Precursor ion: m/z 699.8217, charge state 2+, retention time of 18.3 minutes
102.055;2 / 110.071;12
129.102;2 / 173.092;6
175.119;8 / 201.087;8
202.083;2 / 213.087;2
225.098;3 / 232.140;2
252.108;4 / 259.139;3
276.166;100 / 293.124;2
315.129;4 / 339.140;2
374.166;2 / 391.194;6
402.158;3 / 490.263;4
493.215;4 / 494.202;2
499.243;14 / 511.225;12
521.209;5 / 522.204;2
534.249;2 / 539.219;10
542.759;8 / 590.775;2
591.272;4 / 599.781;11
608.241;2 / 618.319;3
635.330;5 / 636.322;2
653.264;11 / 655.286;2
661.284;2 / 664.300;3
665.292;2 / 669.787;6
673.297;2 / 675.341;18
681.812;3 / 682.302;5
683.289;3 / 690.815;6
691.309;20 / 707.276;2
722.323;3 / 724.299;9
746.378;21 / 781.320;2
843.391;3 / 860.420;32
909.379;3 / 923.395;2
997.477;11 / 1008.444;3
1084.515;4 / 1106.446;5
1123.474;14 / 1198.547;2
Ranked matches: {"AENSHNAGQVDTR": "confident, 99%"}
Mods: none | Theoretical neutral mass: 1397.6284 Da | Taxon: Homo sapiens | Stretches of unproven order: none
What each peak is: y1 +R at 175.119 | y2 +T at 276.166 | y3 +D at 391.194 | y4 +V at 490.263 | y5 +Q at 618.319 | y6 +G at 675.341 | y7 +A at 746.378 | y8 +N at 860.420 | y9 +H at 997.477 | y9++ at 499.243 | y10 +S at 1084.515 | y10++ at 542.759 | y11 +N at 1198.547 | y11++ at 599.781 | y12++ +E at 664.300 | b2 +AE at 201.087 | b3 +N at 315.129 | b4 +S at 402.158 | b5 +H at 539.219 | b6 +N at 653.264 | b7 +A at 724.299 | b8 +G at 781.320 | b9 +Q at 909.379 | b10 +V at 1008.444 | b11 +D at 1123.474 | y2-NH3 at 259.139 | y3-NH3 at 374.166 | y8-NH3 at 843.391 | y10-NH3++ at 534.249 | y11-H2O++ at 590.775 | y11-NH3++ at 591.272 | b5-H2O at 521.209 | b7-NH3 at 707.276 | b11-NH3 at 1106.446 | a2 at 173.092 | a5 at 511.225 | prec-H2O++ at 690.815 | prec-NH3++ at 691.309 | int NS at 202.083 | int SH at 225.098 | int HN at 252.108 | int NSH at 339.140 | imm E at 102.055 | imm H at 110.071

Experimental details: Sample organism: Homo sapiens. Recorded for this sample: material: cell line; strain: TYKNUCP. Protease for the digest: trypsin. Dissociation method: HCD.